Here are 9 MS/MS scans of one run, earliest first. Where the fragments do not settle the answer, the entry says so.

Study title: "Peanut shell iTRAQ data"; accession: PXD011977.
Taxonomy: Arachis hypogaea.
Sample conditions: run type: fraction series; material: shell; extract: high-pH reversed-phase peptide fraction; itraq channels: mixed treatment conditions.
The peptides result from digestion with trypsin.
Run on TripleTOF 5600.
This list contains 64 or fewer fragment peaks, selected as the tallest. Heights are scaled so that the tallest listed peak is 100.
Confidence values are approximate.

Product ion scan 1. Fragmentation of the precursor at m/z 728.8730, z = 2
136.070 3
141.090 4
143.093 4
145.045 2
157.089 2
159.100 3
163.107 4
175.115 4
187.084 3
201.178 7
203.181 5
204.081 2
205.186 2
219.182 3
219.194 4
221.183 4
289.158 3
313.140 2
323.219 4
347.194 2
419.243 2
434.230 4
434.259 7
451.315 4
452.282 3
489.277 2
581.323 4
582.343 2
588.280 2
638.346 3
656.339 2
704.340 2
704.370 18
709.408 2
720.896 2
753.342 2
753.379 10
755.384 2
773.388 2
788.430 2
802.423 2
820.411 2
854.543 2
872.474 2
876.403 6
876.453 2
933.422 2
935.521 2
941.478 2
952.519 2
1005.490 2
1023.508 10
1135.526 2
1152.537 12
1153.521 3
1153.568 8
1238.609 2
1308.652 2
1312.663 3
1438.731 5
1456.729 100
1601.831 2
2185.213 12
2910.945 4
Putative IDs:
1. (+304.21)-EFGN(+0.98)TSQVNR, 99%
Monoisotopic mass: 1455.7261 Da; Backbone bonds with an ion: 6 of 9
Assignments:
175.115: y1
289.158: y2
704.370: y6
876.403: y8
434.259: b1
581.323: b2
638.346: b3
753.379: b4
1005.490: y9-H2O
1456.729: precursor

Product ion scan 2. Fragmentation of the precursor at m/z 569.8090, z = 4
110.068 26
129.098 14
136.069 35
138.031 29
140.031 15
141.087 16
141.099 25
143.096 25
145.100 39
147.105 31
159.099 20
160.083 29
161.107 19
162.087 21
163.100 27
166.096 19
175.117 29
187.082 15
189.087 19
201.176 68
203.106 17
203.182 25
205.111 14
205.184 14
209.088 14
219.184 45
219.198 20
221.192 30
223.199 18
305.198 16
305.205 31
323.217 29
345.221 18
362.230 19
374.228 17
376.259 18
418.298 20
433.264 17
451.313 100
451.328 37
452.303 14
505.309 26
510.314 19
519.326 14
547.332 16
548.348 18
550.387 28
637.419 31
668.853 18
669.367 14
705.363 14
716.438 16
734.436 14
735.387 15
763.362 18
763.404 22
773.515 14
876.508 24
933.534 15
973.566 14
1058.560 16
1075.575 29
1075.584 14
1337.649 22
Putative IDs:
1. (+304.21)-LEREENFNNSTSVK(+304.21) as its M+1 isotope, 35%
2. (+304.21)-LEREENFNN(+0.98)STSVK(+304.21), 35%
3. (+304.21)-LEREENFN(+0.98)NSTSVK(+304.21), 20%
The extra dalton could be deamidation or an isotope peak.
Protein match: aminocyclopropanecarboxylate oxidase (Ahy_A07g033775, A0A445CAG0); Protein's organism: Arachis hypogaea
Assignments under the best match:
451.313: y1
550.387: y2
637.419: y3
418.298: b1
547.332: b2
1075.575: b6
668.853: b8++
1058.560: b6-NH3

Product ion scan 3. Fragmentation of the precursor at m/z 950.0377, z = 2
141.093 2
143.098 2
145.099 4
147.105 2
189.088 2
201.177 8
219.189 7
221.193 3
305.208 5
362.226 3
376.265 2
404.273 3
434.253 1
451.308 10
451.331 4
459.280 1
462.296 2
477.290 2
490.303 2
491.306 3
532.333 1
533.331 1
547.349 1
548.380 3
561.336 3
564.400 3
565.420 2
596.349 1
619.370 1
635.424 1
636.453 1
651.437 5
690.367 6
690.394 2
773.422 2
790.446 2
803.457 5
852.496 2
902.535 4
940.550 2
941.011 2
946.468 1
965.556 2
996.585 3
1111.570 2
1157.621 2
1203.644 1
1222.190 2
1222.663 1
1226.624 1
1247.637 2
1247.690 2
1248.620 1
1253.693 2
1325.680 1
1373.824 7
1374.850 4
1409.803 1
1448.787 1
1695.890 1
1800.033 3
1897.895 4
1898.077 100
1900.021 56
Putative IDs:
1. (+304.21)-GQAELVETDSLK(+304.21) as its M+1 isotope, 60%
Assignments:
564.400: y2
651.437: y3
561.336: b3
690.367: b4
803.457: b5
902.535: b6
1247.637: b9
596.349: y8-NH3++
462.296: a2
533.331: a3
940.550: precursor-H2O++
941.011: precursor-NH3++
1898.077: precursor

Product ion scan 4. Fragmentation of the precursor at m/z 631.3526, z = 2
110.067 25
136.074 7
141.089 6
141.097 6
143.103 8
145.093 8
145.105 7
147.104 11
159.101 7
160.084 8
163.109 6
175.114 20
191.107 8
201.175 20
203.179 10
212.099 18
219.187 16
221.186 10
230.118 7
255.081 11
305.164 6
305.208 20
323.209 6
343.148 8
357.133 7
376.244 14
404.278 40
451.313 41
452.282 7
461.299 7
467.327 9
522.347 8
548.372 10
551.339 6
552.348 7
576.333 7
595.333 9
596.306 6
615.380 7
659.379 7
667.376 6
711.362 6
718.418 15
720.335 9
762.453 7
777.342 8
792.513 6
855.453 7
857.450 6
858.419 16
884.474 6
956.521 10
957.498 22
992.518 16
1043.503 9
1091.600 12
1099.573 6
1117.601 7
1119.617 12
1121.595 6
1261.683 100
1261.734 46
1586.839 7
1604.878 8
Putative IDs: no reliable match

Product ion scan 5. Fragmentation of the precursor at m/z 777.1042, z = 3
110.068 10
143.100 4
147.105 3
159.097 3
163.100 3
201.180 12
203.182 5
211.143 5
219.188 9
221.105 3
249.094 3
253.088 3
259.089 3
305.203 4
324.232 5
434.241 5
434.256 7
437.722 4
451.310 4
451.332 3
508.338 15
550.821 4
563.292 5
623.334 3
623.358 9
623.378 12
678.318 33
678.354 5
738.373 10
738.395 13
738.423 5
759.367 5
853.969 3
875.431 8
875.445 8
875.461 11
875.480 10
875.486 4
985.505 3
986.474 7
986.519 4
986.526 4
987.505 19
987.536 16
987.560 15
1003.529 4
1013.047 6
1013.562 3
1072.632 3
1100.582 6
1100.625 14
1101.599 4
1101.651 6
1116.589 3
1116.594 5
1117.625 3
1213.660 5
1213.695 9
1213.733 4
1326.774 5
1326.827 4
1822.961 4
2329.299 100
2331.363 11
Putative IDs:
1. (+304.21)-EEDVPLIIIQHN(+0.98)DGK(+304.21), 99%
Monoisotopic mass: 2328.2787 Da; Backbone bonds with an ion: 12 of 14; Protein match: Protein disulfide-isomerase (Ahy_A07g033739, A0A445C9Y8); Protein's organism: Arachis hypogaea
Assignments:
451.310: y1
508.338: y2
623.358: y3
738.395: y4
875.445: y5
1003.529: y6
1116.594: y7
434.256: b1
563.292: b2
678.318: b3
987.536: b6
1100.625: b7
1213.695: b8
1326.774: b9
853.969: b12++
985.505: y6-H2O
986.474: y6-NH3
875.486: y13-NH3++

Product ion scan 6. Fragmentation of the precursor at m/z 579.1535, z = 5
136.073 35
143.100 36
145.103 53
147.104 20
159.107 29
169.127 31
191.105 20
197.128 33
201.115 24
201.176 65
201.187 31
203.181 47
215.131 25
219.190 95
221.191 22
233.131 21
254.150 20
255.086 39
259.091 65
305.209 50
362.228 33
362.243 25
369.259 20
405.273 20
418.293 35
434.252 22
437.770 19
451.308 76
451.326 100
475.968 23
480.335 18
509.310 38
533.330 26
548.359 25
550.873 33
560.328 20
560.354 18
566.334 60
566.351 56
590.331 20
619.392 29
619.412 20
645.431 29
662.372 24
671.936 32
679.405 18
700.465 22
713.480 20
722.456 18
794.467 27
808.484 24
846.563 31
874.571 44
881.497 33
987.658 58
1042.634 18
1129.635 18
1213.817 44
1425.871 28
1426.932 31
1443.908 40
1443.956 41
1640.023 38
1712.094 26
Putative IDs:
1. (+304.21)-K(+304.21)HILLETPVALSVSDLDK(+304.21) as its M+1 isotope, 99%
Monoisotopic mass: 2889.7307 Da; Backbone bonds with an ion: 12 of 17
Assignments:
451.326: y1
566.351: y2
794.467: y4
881.497: y5
369.259: b1++
874.571: b2
987.658: b3
550.873: b4++
1213.817: b5
405.273: b5+++
671.936: b6++
1443.908: b7
722.456: b7++
1640.023: b9
846.563: a2

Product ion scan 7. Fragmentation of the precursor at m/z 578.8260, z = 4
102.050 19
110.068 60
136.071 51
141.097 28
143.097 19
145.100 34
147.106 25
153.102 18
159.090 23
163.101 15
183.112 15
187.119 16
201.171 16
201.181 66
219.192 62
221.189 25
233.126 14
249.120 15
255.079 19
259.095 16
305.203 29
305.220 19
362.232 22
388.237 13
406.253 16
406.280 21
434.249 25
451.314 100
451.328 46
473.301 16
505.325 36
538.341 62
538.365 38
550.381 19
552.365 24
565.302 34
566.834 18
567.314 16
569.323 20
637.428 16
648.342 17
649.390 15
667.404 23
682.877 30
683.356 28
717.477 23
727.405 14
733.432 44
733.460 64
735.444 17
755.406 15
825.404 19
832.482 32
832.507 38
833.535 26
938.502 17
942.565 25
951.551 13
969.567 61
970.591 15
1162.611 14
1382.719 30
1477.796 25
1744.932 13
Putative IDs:
1. (+304.21)-TVIDVHYYSLFESK(+304.21) as its M+3 isotope, 99%
Monoisotopic mass: 2308.2565 Da; Backbone bonds with an ion: 10 of 13; Protein match: Uncharacterized protein (Ahy_A07g035610, A0A445CE79); Protein's organism: Arachis hypogaea
Assignments:
451.314: y1
538.341: y2
667.404: y3
406.253: b1
505.325: b2
733.432: b4
832.507: b5
969.567: b6
648.342: b8++
1382.719: b9
649.390: y3-H2O
951.551: b6-H2O
1477.796: b10-H2O
110.068: H immonium

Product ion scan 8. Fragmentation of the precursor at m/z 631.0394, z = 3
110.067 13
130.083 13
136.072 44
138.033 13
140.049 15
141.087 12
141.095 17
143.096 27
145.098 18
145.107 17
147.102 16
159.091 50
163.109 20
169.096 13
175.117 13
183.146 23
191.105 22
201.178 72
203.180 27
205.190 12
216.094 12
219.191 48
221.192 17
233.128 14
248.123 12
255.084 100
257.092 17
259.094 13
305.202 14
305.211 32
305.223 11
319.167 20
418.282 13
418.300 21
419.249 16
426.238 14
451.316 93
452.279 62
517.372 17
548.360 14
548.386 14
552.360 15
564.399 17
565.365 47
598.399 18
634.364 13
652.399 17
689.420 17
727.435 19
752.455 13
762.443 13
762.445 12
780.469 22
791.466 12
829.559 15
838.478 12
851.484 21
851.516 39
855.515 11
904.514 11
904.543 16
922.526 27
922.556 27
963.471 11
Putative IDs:
1. (+304.21)-FISQAAIQEFK(+304.21) as its M+1 isotope, 95%
Monoisotopic mass: 1889.0872 Da; Backbone bonds with an ion: 8 of 10
Assignments:
451.316: y1
727.435: y3
452.279: b1
565.365: b2
652.399: b3
780.469: b4
851.484: b5
922.526: b6
838.478: y4-NH3
419.249: y4-H2O++
762.445: b4-H2O
904.514: b6-H2O
752.455: a4
305.211: intact tag

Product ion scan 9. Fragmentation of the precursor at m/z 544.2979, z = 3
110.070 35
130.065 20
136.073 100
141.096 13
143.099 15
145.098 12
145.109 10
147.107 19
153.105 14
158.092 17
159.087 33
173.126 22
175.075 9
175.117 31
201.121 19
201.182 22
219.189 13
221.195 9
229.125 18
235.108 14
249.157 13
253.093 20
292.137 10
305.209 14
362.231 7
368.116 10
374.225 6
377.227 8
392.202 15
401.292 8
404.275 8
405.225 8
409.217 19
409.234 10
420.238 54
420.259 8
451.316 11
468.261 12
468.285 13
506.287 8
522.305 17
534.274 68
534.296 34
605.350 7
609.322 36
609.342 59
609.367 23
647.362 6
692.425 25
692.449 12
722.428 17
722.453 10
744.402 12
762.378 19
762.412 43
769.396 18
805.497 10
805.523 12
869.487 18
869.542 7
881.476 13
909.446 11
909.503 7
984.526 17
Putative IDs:
1. (+304.21)-N(+0.98)NIDFLSLYAR, 98%
Monoisotopic mass: 1629.8669 Da; Backbone bonds with an ion: 9 of 10
Assignments:
175.117: y1
409.217: y3
522.305: y4
609.342: y5
722.428: y6
869.487: y7
984.526: y8
420.238: b1
534.274: b2
647.362: b3
909.446: b5
158.092: y1-NH3
229.125: y2-NH3
506.287: a2
136.073: Y immonium